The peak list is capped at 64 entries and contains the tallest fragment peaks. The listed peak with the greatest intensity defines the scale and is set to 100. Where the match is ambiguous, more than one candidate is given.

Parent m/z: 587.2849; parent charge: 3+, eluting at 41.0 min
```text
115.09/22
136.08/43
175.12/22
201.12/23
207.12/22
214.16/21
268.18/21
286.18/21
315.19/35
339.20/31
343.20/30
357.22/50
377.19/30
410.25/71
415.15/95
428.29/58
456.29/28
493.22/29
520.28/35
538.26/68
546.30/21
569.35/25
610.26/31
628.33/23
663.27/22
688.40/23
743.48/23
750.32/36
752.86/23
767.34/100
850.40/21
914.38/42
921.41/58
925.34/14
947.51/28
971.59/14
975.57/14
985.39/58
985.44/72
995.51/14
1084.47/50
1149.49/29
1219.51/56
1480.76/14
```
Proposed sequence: AALTALAYAM[Oxidation]NDEFSR
Confidence: 99%
Modifications: oxidation on M10; Molecular formula: C76H118N20O26S; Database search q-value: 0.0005
Fragment assignments: 175.12 [y1 +R]; 538.26 [y4 +EFS]; 767.34 [y6 +ND]; 914.38 [y7 +M[Oxidation]]; 985.39 [y8 +A]; 493.22 [y8++]; 1219.51 [y10 +AY]; 610.26 [y10++]; 752.86 [y13++ +TAL]; 357.22 [b4]; 750.32 [y6-NH3]; 921.41 [y8-CH4SO]; 339.20 [b4-H2O]; 410.25 [b5-H2O]; 115.09 [a2]; 286.18 [int. ALT]; 136.08 [immonium Y]

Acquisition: The study's record names Arabidopsis thaliana and Zea mays. Sucrose-gradient flotation centrifugation of membranes, optional free-flow electrophoresis fractionation, acetone precipitation, overnight trypsin digestion; nanoLC on C18 ChromXP trap and analytical columns (120 min) coupled to a TripleTOF 5600 plus. The protease here was trypsin. The instrument in this experiment was TripleTOF 5600.